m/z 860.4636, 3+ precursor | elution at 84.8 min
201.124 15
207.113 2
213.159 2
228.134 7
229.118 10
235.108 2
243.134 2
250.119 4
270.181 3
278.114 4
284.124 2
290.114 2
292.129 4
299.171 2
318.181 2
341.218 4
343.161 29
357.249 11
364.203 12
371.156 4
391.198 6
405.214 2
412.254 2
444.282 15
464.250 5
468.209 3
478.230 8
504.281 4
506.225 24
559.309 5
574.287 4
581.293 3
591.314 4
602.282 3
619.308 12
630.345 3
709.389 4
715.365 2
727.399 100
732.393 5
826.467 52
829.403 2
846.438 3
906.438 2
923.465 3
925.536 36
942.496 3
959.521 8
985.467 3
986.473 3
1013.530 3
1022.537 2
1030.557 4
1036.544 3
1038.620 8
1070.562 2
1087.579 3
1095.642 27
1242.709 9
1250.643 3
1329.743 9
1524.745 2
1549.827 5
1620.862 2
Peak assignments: y3 at 357.249, y4 at 444.282, y5 at 559.309, y6 at 630.345, y7 at 727.399, y7++ at 364.203, y8 at 826.467, y9 at 925.536, y10 at 1038.620, y11 at 1095.642, y12 at 1242.709, y13 at 1329.743, y15 at 1549.827, y16 at 1620.862, b2 at 229.118, b3 at 343.161, b4 at 506.225, b5 at 619.308, b6 at 732.393, b7 at 846.438, b8 at 959.521, b9 at 1030.557, b10 at 1087.579, b11 at 1250.643, y7-H2O at 709.389, b5-NH3 at 602.282, b6-NH3 at 715.365, b7-NH3 at 829.403, b8-NH3 at 942.496, b9-NH3 at 1013.530, b10-NH3 at 1070.562, b14-NH3 at 1524.745, a2 at 201.124, a4 at 478.230, a5 at 591.314, int SF-CO at 207.113, int LV at 213.159, int LN at 228.134, int SF at 235.108, int NY-CO at 250.119, int GLV at 270.181, int NY at 278.114, int PAD at 284.124, int AGY at 292.129, int NLA at 299.171, int FGL at 318.181, int IIN at 341.218, int PADS at 371.156, int LNY at 391.198, int LAGY at 405.214, int INLA at 412.254, int PADSP at 468.209, int LNYI at 504.281, int PADSPI at 581.293
Peptide: DLNYIINLAGYSFGLVVPADSPIK (prob. 0.99)
Modifications: none
Elemental formula: C121H187N27O35
Mass error: +0.3 ppm
Explained intensity: 95%
Cleavages seen: 20 of 23
Protein match: UPF0065 protein in gbd 5'region (Q44018)
Position in protein: 119-142
Protein's organism: Cupriavidus necator
Measured neutral mass: 2578.369 Da

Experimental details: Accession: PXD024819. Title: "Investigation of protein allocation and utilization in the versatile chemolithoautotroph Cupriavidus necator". The sample comes from Cupriavidus necator H16. Conditions of this sample: strain: H16 (DSM 428); genome: GCA_000009285.2; material: whole cells; setting: chemostat steady state; medium: minimal medium, ammonium limitation (fructose carbon source); dilution rate: 0.25 per hour. enzyme=trypsin. Acquisition details: instrument Q Exactive HF, fragmentation HCD.